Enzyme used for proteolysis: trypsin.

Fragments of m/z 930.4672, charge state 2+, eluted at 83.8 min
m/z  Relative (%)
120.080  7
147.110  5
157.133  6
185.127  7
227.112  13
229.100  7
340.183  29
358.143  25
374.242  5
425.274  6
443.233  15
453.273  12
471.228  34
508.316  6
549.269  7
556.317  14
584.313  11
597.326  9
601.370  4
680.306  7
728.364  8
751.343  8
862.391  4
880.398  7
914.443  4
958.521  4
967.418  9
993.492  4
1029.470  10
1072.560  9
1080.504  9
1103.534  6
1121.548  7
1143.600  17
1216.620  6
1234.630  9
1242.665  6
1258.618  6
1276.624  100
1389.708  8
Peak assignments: 147.11 (y1), 549.27 (y4), 680.31 (y5), 751.34 (y6), 967.42 (y8), 1080.50 (y9), 1276.62 (y11), 1389.71 (y12), 229.10 (b2), 358.14 (b3), 471.23 (b4), 584.31 (b5), 1258.62 (y11-H2O), 443.23 (a4), 556.32 (a5), 453.27 (internal PELI), 597.33 (internal PVLSEA)
Sequence: MPELIPVLSEAMWDTK
Conf.: 99%
Precursor error: -0.6 ppm; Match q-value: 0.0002; Precursor neutral mass: 1858.920 Da